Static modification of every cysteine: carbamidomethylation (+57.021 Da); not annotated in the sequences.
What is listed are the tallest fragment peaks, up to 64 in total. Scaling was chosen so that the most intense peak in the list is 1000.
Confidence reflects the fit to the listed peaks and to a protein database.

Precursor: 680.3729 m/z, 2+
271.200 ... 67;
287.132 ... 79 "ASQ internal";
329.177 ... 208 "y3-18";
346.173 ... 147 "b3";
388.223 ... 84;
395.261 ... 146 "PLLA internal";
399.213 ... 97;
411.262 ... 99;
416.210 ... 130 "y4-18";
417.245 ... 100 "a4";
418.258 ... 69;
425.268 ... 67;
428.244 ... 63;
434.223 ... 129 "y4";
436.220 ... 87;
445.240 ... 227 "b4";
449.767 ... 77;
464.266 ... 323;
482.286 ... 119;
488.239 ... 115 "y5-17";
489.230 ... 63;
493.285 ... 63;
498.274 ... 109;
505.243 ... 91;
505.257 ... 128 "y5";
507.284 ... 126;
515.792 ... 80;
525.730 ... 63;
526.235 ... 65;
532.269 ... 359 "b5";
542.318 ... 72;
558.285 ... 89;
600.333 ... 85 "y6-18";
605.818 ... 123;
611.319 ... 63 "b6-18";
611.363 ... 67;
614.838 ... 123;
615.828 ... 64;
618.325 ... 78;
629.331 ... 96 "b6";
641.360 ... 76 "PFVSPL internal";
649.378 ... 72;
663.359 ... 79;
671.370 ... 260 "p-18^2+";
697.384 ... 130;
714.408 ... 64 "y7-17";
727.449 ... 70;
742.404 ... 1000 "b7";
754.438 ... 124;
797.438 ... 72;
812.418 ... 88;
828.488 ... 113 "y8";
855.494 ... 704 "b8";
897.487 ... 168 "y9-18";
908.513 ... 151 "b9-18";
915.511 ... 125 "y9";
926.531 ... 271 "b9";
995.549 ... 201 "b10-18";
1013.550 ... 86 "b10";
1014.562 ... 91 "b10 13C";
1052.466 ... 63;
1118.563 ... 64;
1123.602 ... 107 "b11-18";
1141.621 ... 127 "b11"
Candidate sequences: {"TPFVSPLLASQSL": "98%"}
Modifications: none | Molecular formula: C63H102N14O19 | Precursor error: -9.8 ppm | Share of listed intensity explained: 64% | Measured neutral mass: 1358.731 Da | Termini: one end was not made by the enzyme

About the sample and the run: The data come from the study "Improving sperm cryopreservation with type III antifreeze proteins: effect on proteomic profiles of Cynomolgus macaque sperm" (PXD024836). Sample details: organism: Macaca fascicularis; material: sperm. Cleavage enzyme: trypsin. What were the spectra measured on? timsTOF Pro.